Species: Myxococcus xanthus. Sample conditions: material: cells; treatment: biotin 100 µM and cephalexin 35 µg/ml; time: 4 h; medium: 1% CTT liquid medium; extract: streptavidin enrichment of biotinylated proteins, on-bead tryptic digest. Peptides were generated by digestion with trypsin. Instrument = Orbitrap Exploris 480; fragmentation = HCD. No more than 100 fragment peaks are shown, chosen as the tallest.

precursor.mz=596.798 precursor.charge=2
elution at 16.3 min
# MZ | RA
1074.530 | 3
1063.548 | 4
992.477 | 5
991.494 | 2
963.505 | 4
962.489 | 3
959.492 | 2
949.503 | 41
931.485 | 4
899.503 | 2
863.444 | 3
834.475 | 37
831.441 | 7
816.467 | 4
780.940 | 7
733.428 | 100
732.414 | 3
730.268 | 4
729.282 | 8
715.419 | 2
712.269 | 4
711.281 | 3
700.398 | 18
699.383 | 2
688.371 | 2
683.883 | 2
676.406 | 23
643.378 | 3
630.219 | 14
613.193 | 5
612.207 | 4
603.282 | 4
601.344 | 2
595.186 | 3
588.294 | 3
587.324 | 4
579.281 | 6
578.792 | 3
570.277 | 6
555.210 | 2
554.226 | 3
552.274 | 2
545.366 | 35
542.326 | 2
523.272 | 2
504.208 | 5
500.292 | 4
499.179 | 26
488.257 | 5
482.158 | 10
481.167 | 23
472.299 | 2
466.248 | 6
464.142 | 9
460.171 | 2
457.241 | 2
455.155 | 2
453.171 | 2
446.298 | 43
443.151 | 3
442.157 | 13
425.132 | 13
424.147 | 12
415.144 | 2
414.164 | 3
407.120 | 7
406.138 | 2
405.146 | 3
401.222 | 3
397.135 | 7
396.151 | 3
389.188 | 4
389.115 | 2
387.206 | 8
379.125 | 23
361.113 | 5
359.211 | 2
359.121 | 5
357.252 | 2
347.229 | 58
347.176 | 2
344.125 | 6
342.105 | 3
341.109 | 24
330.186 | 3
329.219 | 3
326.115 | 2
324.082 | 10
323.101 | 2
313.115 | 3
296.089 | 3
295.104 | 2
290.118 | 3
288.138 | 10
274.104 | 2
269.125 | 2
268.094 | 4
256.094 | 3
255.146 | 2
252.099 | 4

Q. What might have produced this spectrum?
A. ENDTGMVVLSK
Posterior probability: 99%

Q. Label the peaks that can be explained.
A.
DTG-H2O internal	256.094
DTG internal	274.104
GMV internal	288.138
TGM internal	290.118
y3-H2O	329.219
MVV internal	330.186
b3-H2O	341.109
y3	347.229
b3	359.121
GMVV internal	387.206
TGMV internal	389.188
DTGM internal	405.146
b4-H2O	442.157
y4	446.298
b4	460.171
y9-H2O++	466.248
b5-H2O	499.179
y10-H2O++	523.272
y5	545.366
b6-H2O	630.219
y6	676.406
y7-H2O	715.419
b7-H2O	729.282
b7-NH3	730.268
y7	733.428
y8-H2O	816.467
y8	834.475
y9-H2O	931.485
y9	949.503
y10	1063.548
Probable co-eluting peptide: ETMMGTGQLPK (2+), giving y3 357.252, y5 542.326, y6 643.378, y7 700.398, y8 831.441